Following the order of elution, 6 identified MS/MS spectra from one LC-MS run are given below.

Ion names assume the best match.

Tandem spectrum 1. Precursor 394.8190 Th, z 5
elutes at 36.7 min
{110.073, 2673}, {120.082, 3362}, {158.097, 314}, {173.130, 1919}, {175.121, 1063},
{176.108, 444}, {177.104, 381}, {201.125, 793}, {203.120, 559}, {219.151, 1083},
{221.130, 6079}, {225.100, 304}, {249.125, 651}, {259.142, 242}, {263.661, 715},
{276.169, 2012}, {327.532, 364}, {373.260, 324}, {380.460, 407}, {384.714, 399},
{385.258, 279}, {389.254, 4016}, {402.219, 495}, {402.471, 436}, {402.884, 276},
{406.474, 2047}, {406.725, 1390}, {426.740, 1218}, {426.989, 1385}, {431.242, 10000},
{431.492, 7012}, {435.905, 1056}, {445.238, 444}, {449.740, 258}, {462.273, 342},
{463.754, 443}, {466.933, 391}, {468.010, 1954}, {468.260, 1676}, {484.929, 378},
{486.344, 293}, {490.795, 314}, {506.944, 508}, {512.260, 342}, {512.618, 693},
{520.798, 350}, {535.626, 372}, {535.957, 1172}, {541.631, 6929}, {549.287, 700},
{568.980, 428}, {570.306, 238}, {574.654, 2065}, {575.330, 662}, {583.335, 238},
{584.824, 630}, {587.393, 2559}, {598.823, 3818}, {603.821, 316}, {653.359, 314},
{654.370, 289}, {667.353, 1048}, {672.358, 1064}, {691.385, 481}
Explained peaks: 541.631 (y14 3+); 221.130 (a2); 389.254 (y3); 120.082 (immonium F); 110.073 (immonium H); 574.654 (y15 3+); 276.169 (y2); 175.121 (y1); 263.661 (y4 2+); 512.618 (y13 3+); 249.125 (b2); 691.385 (y12-NH3 2+); 176.108 (y4 3+); 466.933 (y12 3+); 327.532 (y9 3+); 490.795 (y9 2+); 654.370 (y6); 259.142 (y2-NH3); 583.335 (y5)
Proposed peptide: TFVSHFRDRAVAGHLTR
Certainty: very high, 99%
Lower-ranked matches: none in contention
Elemental formula: C87H136N30O23 | Calculated mass: 1969.0395 Da

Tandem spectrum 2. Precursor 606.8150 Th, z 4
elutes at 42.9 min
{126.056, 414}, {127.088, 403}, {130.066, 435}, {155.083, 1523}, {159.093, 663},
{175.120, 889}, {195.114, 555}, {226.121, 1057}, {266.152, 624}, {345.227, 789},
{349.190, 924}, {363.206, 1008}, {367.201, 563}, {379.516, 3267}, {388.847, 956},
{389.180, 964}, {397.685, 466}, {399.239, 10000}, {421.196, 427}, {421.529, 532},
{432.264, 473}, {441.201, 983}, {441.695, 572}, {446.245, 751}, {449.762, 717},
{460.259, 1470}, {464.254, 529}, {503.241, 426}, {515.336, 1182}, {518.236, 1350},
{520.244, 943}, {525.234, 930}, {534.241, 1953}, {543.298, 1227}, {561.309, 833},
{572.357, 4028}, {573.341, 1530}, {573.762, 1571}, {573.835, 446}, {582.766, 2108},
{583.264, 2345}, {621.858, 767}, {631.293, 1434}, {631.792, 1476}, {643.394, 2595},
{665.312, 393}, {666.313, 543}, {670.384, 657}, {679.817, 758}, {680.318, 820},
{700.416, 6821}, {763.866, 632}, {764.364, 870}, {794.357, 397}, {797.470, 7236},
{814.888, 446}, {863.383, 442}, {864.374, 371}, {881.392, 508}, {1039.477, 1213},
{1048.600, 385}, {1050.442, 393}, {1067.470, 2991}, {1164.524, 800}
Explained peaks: 399.239 (y9 2+); 797.470 (y9); 700.416 (y8); 572.357 (y6); 1067.470 (b9); 643.394 (y7); 583.264 (b10 2+ isotope); 582.766 (b10 2+); 534.241 (b9 2+); 573.762 (b10-H2O 2+); 155.083 (internal PG); 631.792 (b11 2+ isotope); 460.259 (internal PPPPA); 631.293 (b11 2+); 1039.477 (a9); 515.336 (y5); 226.121 (internal PGA); 363.206 (internal PPPA); 441.201 (b8 2+); 389.180 (b10 3+ isotope); 388.847 (b10 3+); 525.234 (b9-H2O 2+); 175.120 (y1); 764.364 (b14 2+ isotope); 561.309 (internal PPPPAT); 680.318 (b12 2+ isotope); 1164.524 (b10); 345.227 (y3); 621.858 (y14-H2O 2+); 679.817 (b12 2+); 449.762 (y10 2+); 159.093 (immonium W); 670.384 (y15-H2O 2+); 763.866 (b14 2+); 266.152 (internal PPA); 367.201 (internal PPAT); 195.114 (internal PP); 421.529 (b11 3+ isotope); 464.254 (internal PPPAT); 881.392 (b8); 397.685 (b7 2+); 863.383 (b8-H2O); 421.196 (b11 3+); 127.088 (internal PG-CO); 794.357 (b7); 1050.442 (b9-NH3); 665.312 (b6); 1048.600 (y12-H2O); 864.374 (b8-NH3)
Proposed peptide: AGNREHESWPPPPATPGAGGLAVR
Certainty: very high, 99%
Lower-ranked matches: none in contention
Elemental formula: C106H162N34O32 | Calculated mass: 2423.2094 Da

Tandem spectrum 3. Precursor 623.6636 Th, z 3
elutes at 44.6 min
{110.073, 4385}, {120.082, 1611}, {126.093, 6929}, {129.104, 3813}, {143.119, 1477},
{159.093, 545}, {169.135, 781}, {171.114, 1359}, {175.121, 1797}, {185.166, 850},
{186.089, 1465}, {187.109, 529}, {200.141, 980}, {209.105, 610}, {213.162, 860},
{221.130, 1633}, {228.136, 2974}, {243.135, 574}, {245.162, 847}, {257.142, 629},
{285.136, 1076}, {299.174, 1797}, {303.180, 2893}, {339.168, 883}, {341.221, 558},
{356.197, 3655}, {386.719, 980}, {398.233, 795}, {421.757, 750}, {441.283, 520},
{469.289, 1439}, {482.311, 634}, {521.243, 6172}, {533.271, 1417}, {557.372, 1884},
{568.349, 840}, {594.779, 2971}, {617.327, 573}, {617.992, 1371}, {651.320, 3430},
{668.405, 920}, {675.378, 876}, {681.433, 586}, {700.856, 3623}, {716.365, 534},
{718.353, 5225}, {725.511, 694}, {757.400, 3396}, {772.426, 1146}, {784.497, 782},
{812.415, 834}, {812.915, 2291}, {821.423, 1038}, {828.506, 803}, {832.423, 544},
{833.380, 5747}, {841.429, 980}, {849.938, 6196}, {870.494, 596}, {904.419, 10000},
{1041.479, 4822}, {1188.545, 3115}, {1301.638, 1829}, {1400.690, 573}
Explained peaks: 904.419 (y8); 849.938 (y15 2+); 521.243 (y9 2+); 833.380 (y7); 718.353 (y6); 1041.479 (y9); 110.073 (immonium H); 356.197 (b3); 700.856 (y12 2+); 651.320 (y11 2+); 757.400 (y13 2+); 1188.545 (y10); 228.136 (b2); 594.779 (y10 2+); 303.180 (y2); 812.915 (y14-NH3 2+); 1301.638 (y11); 175.121 (y1); 299.174 (internal GQL); 120.082 (immonium F); 143.119 (a1); 186.089 (internal GQ); 533.271 (y4); 617.992 (parent-NH3 3+); 171.114 (b1); 285.136 (internal FH); 821.423 (y14 2+); 200.141 (a2); 841.429 (y15-NH3 2+); 339.168 (b3-NH3); 213.162 (internal LV); 185.166 (internal LV-CO); 568.349 (b5); 812.415 (y14-H2O 2+); 828.506 (b7); 257.142 (internal FH-CO); 209.105 (internal HA); 681.433 (b6); 1400.690 (y12); 341.221 (b6 2+)
Proposed peptide: [Acetyl]-KGQLVLFHADGQTEQR
Certainty: very high, 99%
Lower-ranked matches: none in contention
Elemental formula: C81H129N25O26 | Calculated mass: 1867.9541 Da

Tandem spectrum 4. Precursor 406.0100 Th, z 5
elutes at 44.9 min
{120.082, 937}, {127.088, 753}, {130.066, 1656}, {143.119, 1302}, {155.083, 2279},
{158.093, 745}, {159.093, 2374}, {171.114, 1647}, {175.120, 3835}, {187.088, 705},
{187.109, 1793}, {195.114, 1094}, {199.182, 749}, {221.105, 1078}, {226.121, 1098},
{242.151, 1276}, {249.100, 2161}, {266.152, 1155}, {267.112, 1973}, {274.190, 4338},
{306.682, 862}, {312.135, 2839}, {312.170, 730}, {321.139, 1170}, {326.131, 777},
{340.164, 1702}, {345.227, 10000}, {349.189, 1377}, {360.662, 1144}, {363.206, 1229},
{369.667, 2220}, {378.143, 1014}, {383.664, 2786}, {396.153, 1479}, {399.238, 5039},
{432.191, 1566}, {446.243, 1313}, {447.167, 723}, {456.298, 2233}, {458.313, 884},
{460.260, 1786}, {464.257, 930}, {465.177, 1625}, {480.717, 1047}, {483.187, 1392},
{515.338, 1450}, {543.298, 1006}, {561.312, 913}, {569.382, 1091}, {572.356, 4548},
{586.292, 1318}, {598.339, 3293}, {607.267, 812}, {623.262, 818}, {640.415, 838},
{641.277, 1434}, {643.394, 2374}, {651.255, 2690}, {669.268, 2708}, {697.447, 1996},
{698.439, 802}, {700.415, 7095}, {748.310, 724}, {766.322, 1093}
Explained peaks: 345.227 (y3); 700.415 (y8); 399.238 (y9 2+); 572.356 (y6); 274.190 (y2); 175.120 (y1); 383.664 (b6 2+); 669.268 (b5); 651.255 (b5-H2O); 159.093 (immonium W); 643.394 (y7); 155.083 (internal PG); 249.100 (b2-H2O); 267.112 (b2); 460.260 (internal PPPPA); 340.164 (internal PGAGG); 171.114 (internal GL); 465.177 (b4-H2O); 432.191 (b7 2+); 396.153 (b3); 515.338 (y5); 641.277 (a5); 483.187 (b4); 143.119 (internal GL-CO); 242.151 (internal GLA); 363.206 (internal PPPA); 266.152 (internal PPA); 226.121 (internal PGA); 195.114 (internal PP); 766.322 (b6); 480.717 (b8 2+); 378.143 (b3-H2O); 464.257 (internal PPPAT); 561.312 (internal PPPPAT); 458.313 (y4); 326.131 (b5-H2O 2+); 127.088 (internal PG-CO); 158.093 (y1-NH3); 748.310 (b6-H2O)
Proposed peptide: EHESWPPPPATPGAGGLAVR
Certainty: high, 90%
Lower-ranked matches: none in contention
Elemental formula: C91H136N26O27 | Calculated mass: 2025.0068 Da

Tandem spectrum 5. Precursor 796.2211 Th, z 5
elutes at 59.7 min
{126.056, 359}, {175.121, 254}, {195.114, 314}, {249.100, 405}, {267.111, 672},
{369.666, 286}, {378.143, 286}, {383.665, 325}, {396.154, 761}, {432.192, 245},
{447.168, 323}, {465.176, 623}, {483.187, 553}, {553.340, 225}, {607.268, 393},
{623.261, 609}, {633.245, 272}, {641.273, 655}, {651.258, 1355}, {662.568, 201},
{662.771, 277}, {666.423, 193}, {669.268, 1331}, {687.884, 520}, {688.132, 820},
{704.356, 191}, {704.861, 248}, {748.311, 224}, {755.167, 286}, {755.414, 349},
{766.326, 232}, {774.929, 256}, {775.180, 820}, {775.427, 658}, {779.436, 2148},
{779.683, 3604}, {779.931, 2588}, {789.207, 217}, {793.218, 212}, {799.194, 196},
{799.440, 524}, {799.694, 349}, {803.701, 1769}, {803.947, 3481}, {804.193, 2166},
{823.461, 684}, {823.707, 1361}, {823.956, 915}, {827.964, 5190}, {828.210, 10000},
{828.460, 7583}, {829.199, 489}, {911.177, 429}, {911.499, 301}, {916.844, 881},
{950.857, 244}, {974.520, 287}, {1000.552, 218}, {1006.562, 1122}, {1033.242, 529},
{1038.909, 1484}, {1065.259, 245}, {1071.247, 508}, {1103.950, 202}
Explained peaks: 1038.909 (y30 3+); 651.258 (b5-H2O); 669.268 (b5); 1006.562 (y29 3+); 916.844 (y26 3+); 396.154 (b3); 267.111 (b2); 641.273 (a5); 465.176 (b4-H2O); 483.187 (b4); 249.100 (b2-H2O); 383.665 (b6 2+); 195.114 (y5 3+); 378.143 (b3-H2O); 175.121 (y1); 432.192 (b7 2+); 766.326 (b6); 748.311 (b6-H2O)
Proposed peptide: EHESWPPPPATPGAGGLAVRTFVSHFRDRAVAGHLTR
Certainty: high, 90%
Lower-ranked matches: none in contention
Elemental formula: C178H270N56O49 | Calculated mass: 3976.0357 Da

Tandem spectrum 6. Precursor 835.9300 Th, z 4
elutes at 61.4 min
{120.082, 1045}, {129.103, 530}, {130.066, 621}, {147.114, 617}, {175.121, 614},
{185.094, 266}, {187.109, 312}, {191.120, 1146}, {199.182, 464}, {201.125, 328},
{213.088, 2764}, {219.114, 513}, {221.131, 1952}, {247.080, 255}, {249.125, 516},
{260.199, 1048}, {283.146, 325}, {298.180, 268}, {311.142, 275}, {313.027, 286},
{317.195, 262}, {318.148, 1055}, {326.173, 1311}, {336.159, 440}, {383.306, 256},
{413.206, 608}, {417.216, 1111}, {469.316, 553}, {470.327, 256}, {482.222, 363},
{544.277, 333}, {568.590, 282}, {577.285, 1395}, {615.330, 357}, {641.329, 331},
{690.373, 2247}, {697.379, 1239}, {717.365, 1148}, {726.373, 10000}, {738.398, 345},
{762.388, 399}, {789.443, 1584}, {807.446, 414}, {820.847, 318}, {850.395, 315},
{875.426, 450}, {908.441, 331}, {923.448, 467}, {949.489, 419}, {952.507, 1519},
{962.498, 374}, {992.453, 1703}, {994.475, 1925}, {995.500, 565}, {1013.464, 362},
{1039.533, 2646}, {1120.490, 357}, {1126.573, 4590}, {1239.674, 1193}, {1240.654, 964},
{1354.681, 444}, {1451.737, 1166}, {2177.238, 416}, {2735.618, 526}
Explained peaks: 726.373 (y13 2+); 1126.573 (y10); 213.088 (internal PD); 1039.533 (y9); 690.373 (y6); 789.443 (y7); 952.507 (y8); 577.285 (y5); 326.173 (internal PDI); 1451.737 (y13); 717.365 (y13-H2O 2+); 191.120 (internal FA-CO); 260.199 (y2); 120.082 (immonium F); 147.114 (y1); 413.206 (internal PDIS); 129.103 (y1-H2O); 219.114 (internal FA); 1354.681 (y12); 201.125 (internal IS); 185.094 (internal PD-CO)
Proposed peptide: [Acetyl]-KYSHFQHLLYRRFAPDISSYVLSDDIK
Certainty: high, 90%
Lower-ranked matches: none in contention
Elemental formula: C155H230N40O43 | Calculated mass: 3339.7040 Da

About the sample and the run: Sample organism: Homo sapiens. Cleaved with trypsin. Spectra were acquired by HCD fragmentation.